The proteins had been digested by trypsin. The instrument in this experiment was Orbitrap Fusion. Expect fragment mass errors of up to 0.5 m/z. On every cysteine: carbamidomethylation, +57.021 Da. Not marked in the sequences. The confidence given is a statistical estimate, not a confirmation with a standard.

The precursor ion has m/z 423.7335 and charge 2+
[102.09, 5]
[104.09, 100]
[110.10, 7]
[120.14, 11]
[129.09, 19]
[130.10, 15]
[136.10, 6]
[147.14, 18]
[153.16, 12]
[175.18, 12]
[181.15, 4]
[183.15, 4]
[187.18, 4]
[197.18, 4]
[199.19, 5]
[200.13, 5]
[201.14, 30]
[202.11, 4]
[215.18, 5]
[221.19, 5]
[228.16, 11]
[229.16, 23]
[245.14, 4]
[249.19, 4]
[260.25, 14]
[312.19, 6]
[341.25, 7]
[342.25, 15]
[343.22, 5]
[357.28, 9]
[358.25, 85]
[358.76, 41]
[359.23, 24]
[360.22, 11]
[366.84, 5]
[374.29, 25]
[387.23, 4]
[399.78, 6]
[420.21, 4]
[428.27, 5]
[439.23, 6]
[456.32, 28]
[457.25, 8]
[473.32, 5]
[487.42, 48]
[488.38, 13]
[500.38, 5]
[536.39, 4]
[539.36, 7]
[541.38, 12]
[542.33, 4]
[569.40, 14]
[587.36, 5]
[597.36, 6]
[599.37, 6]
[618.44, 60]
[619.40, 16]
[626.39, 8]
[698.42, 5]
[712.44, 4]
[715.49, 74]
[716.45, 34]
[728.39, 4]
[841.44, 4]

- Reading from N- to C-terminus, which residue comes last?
  Lysine, i.e. K.

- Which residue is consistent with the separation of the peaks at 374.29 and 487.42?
  The residue matching the gap of 113.13 is leucine or isoleucine (L/I), residue mass 113.08.

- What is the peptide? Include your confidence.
  MPMLNLK, confident

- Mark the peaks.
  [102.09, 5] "?"
[104.09, 100] "?"
[110.10, 7] "?"
[120.14, 11] "?"
[129.09, 19] "y1-H2O"
[130.10, 15] "?"
[136.10, 6] "?"
[147.14, 18] "y1"
[153.16, 12] "?"
[175.18, 12] "?"
[181.15, 4] "?"
[183.15, 4] "?"
[187.18, 4] "?"
[197.18, 4] "?"
[199.19, 5] "?"
[200.13, 5] "?"
[201.14, 30] "a2"
[202.11, 4] "?"
[215.18, 5] "?"
[221.19, 5] "?"
[228.16, 11] "?"
[229.16, 23] "b2"
[245.14, 4] "?"
[249.19, 4] "?"
[260.25, 14] "y2"
[312.19, 6] "?"
[341.25, 7] "?"
[342.25, 15] "b3-H2O"
[343.22, 5] "?"
[357.28, 9] "y3-NH3"
[358.25, 85] "y6^2"
[358.76, 41] "?"
[359.23, 24] "?"
[360.22, 11] "b3"
[366.84, 5] "?"
[374.29, 25] "y3"
[387.23, 4] "?"
[399.78, 6] "?"
[420.21, 4] "?"
[428.27, 5] "?"
[439.23, 6] "?"
[456.32, 28] "?"
[457.25, 8] "?"
[473.32, 5] "b4"
[487.42, 48] "y4"
[488.38, 13] "y4+i"
[500.38, 5] "?"
[536.39, 4] "?"
[539.36, 7] "?"
[541.38, 12] "?"
[542.33, 4] "?"
[569.40, 14] "b5-H2O"
[587.36, 5] "b5"
[597.36, 6] "?"
[599.37, 6] "?"
[618.44, 60] "y5"
[619.40, 16] "y5+i"
[626.39, 8] "?"
[698.42, 5] "y6-NH3"
[712.44, 4] "?"
[715.49, 74] "y6"
[716.45, 34] "y6+i"
[728.39, 4] "?"
[841.44, 4] "?"